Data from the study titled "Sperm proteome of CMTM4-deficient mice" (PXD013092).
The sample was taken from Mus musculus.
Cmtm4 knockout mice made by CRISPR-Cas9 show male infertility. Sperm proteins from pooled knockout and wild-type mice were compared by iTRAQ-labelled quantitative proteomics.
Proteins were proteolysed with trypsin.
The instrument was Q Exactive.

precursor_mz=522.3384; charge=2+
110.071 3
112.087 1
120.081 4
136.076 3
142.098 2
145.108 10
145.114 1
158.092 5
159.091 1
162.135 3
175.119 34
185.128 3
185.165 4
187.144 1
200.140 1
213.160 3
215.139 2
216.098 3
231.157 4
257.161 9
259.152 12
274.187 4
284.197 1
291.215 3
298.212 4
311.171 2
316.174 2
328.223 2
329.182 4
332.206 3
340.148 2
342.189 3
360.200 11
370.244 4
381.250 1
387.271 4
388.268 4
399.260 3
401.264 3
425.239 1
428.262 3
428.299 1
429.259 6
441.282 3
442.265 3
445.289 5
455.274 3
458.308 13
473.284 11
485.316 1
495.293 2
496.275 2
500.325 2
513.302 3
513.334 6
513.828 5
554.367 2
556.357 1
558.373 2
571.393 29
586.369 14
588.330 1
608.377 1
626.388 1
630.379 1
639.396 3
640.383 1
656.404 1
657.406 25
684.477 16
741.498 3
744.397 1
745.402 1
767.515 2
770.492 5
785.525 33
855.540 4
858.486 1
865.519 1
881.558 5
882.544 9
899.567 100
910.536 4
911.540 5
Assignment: [iTRAQ4plex]-NTILALVR [99%]
Modified residues: an iTRAQ 4-plex tag on the N-terminus
Precursor error: +0.2 ppm
Cleavages seen: 7 of 7
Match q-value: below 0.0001
Protein: Thioredoxin domain-containing protein 16 (Txndc16, Q7TN22)
Position in protein: 648-655
Organism: Mus musculus
Peak annotations:
| m/z | ion |
|---|---|
| 112.087 | imm(R-NH3) |
| 145.108 | cleaved tag |
| 158.092 | y_1-NH3 |
| 175.119 | y_1 |
| 185.128 | LA internal |
| 185.165 | LV-CO internal |
| 187.144 | TI-CO internal |
| 213.160 | LV internal |
| 215.139 | TI internal |
| 231.157 | a_1 |
| 257.161 | y_2-NH3 |
| 259.152 | b_1 |
| 274.187 | y_2 |
| 284.197 | ALV internal |
| 298.212 | ILA internal |
| 328.223 | TIL internal |
| 332.206 | a_2 |
| 342.189 | b_2-H2O |
| 360.200 | b_2 |
| 370.244 | y_3-NH3 |
| 387.271 | y_3 |
| 399.260 | TILA internal |
| 441.282 | y_4-NH3 |
| 445.289 | a_3 |
| 455.274 | b_3-H2O |
| 458.308 | y_4 |
| 473.284 | b_3 |
| 513.334 | prec-H2O^2 |
| 513.828 | prec-NH3^2 |
| 554.367 | y_5-NH3 |
| 558.373 | a_4 |
| 571.393 | y_5 |
| 586.369 | b_4 |
| 639.396 | b_5-H2O |
| 640.383 | b_5-NH3 |
| 657.406 | b_5 |
| 684.477 | y_6 |
| 767.515 | y_7-H2O |
| 770.492 | b_6 |
| 785.525 | y_7 |